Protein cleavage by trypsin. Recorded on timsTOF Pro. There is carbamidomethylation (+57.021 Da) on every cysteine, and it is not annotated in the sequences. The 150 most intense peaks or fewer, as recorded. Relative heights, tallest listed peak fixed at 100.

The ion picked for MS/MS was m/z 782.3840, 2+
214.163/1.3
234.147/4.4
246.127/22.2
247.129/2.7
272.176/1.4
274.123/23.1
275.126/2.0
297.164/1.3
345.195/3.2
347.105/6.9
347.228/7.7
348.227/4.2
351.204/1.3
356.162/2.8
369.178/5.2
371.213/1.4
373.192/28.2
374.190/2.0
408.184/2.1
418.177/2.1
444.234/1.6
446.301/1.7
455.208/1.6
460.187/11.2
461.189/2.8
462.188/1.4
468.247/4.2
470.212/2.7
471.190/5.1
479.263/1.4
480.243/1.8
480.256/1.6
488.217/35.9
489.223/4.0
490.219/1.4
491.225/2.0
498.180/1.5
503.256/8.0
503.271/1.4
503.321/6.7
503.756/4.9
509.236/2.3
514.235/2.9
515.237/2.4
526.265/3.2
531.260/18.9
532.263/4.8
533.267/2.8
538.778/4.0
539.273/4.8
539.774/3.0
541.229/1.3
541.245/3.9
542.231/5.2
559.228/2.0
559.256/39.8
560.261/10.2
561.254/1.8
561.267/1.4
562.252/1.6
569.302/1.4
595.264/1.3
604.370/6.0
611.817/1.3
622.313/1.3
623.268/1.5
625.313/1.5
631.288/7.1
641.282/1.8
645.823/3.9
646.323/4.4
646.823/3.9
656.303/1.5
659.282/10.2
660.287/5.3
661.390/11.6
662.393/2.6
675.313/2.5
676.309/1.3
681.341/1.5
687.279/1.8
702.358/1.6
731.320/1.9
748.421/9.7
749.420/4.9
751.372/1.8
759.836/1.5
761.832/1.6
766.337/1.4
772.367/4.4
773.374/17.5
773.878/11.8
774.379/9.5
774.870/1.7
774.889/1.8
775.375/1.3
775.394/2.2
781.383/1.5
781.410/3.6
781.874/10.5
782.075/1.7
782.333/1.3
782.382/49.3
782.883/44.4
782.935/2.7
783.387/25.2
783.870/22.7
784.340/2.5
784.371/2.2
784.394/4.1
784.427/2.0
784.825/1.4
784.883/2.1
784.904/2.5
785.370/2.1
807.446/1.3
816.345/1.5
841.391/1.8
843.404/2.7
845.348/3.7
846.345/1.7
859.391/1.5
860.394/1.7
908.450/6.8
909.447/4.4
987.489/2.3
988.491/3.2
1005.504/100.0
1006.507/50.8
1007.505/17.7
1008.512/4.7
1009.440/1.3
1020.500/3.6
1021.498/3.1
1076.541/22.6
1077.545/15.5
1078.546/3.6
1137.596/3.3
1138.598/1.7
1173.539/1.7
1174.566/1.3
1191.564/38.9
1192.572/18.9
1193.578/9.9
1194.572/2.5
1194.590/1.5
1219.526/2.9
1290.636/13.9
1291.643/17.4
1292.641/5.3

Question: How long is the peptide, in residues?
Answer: Residues: 15.

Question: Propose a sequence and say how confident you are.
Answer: {"CLVDAPCSGTGVISK": 0.99}

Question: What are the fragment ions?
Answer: 234.147 is y2; 347.228 is y3; 446.301 is y4; 503.321 is y5; 604.370 is y6; 661.390 is y7; 748.421 is y8; 908.450 is y9; 1005.504 is y10; 503.256 is y10 2+; 1076.541 is y11; 538.778 is y11 2+; 1191.564 is y12; 1290.636 is y13; 645.823 is y13 2+; 702.358 is y14 2+; 274.123 is b2; 373.192 is b3; 488.217 is b4; 559.256 is b5; 656.303 is b6; 816.345 is b7; 987.489 is y10-H2O; 988.491 is y10-NH3; 470.212 is b4-H2O; 541.245 is b5-H2O; 246.127 is a2; 345.195 is a3; 531.260 is a5; 773.374 is p-H2O 2+; 782.382 is p 2+; 247.129 is a2 iso1; 275.126 is b2 iso1; 489.223 is b4 iso1; 503.756 is y10 2+ iso1; 532.263 is a5 iso1; 533.267 is a5 iso2; 560.261 is b5 iso1; 561.267 is b5 iso2; 646.323 is y13 2+ iso1; 646.823 is y13 2+ iso2; 662.393 is y7 iso1; 749.420 is y8 iso1; 773.878 is p-H2O 2+ iso1; 774.379 is p-H2O 2+ iso2; 782.883 is p 2+ iso1; 783.387 is p 2+ iso2; 909.447 is y9 iso1; 1006.507 is y10 iso1; 1007.505 is y10 iso2; 1008.512 is y10 iso3; 1077.545 is y11 iso1; 1078.546 is y11 iso2; 1192.572 is y12 iso1; 1193.578 is y12 iso2; 1194.572 is y12 iso3; 1194.590 is y12 iso3; 1291.643 is y13 iso1; 1292.641 is y13 iso2

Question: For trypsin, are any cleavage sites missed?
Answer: There are none.

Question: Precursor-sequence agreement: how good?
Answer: Since the calculated m/z is 782.3789, the error works out to +6.5 ppm.

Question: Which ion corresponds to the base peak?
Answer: mz=1005.504; ion=y10; description=the last 10 residues (PCSGTGVISK), charge 1+

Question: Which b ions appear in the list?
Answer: b2, b3, b4, b5, b6 and b7.